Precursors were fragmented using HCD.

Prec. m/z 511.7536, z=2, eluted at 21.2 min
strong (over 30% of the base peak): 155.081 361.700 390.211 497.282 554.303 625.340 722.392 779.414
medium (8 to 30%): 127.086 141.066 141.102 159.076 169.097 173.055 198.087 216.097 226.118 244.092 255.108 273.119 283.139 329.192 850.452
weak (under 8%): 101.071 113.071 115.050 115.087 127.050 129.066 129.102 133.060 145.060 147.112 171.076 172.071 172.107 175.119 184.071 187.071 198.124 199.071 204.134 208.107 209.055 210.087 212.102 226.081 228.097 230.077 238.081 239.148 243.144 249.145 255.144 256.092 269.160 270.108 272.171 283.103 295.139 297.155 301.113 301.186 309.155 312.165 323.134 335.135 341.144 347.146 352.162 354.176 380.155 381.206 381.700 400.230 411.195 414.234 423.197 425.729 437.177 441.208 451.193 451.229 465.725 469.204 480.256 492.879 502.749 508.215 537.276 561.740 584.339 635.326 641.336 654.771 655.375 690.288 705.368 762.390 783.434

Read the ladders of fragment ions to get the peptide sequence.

Converting the precursor at m/z 511.7536 (2+) to neutral mass gives 1021.493 Da.

y ladder, starting at 19.018 for water plus a proton, read from the C-terminus:
y1 175.119: +156.101 = R
y2 272.171: +97.052 = P
y3 329.192: +57.021 = G
y4 400.230: +71.038 = A
y5 497.282: +97.052 = P
y6 554.303: +57.021 = G
y7 625.340: +71.037 = A
y8 722.392: +97.052 = P
y9 779.414: +57.022 = G
y10 850.452: +71.038 = A
From: last y ion; to: whole peptide (MH+); difference: 172.05 = a gap consistent with D + G

The b ions, taken from the N-terminus, build up from a proton (1.007):
b2 173.055: +172.048 = a gap consistent with D + G
b3 244.092: +71.037 = A
b4 301.113: +57.021 = G
b6 469.204: +168.091 = a gap consistent with A + P

So far the sequence reads <gap 172.048>AGPAGPAGPR, with masses in place of the unread parts.

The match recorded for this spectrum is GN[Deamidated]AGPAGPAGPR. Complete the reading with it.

- GN[Deamidated]: calculated 172.048, observed 172.048
Total: 1021.494 Da calculated, 1021.493 Da from the precursor.

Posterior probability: 99%
What each peak is:
- 101.071: internal AG-CO
- 127.086: internal GP-CO
- 129.066: internal AG
- 141.102: internal PA-CO
- 145.060: a2
- 155.081: internal GP
- 159.076: internal N[Deamidated]A-CO
- 169.097: internal PA
- 173.055: b2
- 175.119: y1
- 187.071: internal N[Deamidated]A
- 216.097: a3
- 226.081: b3-H2O
- 226.118: internal AGP
- 244.092: b3
- 255.144: y2-NH3
- 272.171: y2
- 273.119: a4
- 283.103: b4-H2O
- 283.139: internal GPAG
- 297.155: internal AGPA
- 301.113: b4
- 312.165: y3-NH3
- 329.192: y3
- 341.144: internal N[Deamidated]AGP
- 361.700: y8²⁺
- 380.155: b5-H2O
- 381.700: y9-NH3²⁺
- 390.211: y9²⁺
- 400.230: y4
- 425.729: y10²⁺
- 441.208: a6
- 451.193: b6-H2O
- 451.229: internal PAGPAG
- 469.204: b6
- 480.256: y5-NH3
- 497.282: y5
- 502.749: parent-H2O²⁺
- 508.215: b7-H2O
- 537.276: y6-NH3
- 554.303: y6
- 625.340: y7
- 705.368: y8-NH3
- 722.392: y8
- 762.390: y9-NH3
- 779.414: y9
- 850.452: y10